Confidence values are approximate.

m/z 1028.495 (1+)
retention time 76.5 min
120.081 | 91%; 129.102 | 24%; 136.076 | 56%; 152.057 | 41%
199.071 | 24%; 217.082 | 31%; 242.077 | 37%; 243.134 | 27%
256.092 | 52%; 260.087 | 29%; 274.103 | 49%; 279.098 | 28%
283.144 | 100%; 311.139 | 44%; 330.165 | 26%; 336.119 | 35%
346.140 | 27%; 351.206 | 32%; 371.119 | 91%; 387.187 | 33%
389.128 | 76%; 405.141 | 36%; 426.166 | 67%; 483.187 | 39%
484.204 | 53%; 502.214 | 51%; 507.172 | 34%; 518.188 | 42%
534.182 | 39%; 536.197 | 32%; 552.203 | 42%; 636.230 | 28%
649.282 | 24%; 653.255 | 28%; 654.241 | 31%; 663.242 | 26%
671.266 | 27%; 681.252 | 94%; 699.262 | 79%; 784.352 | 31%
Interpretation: FYDGSEIVV [0.98]
Molecular formula: C48H69N9O16
Calculated monoisotopic mass: 1027.4862 Da
Share of listed intensity explained: 55%
Bond coverage: 4 of 8
Neutral mass: 1027.488 Da
Residues whose order the peaks leave open: F1-Y2, S5-E6, I7-V9
Matched peaks: 311.139 [b2+]; 426.166 [b3+]; 483.187 [b4+]; 699.262 [b6+]; 552.203 [b5-H2O+]; 681.252 [b6-H2O+]; 283.144 [a2+]; 671.266 [a6+]; 242.077 [internal DGS-H2O]; 256.092 [internal GSE-H2O]; 260.087 [internal DGS]; 274.103 [internal GSE]; 330.165 [internal SEI]; 336.119 [internal YDG]; 387.187 [internal GSEI]; 389.128 [internal DGSE]; 120.081 [F immonium]; 136.076 [Y immonium]

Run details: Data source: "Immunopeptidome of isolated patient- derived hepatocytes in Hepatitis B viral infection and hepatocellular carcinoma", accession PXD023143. In terms of species, the sample is from Homo sapiens. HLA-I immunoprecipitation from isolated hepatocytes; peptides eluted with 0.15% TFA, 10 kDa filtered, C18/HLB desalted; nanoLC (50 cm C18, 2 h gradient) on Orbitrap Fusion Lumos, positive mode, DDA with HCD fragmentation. The sample: extract: HLA-I bound peptides (immunoprecipitation). Protease: none. The instrument was Orbitrap Fusion Lumos, and the fragmentation method was HCD.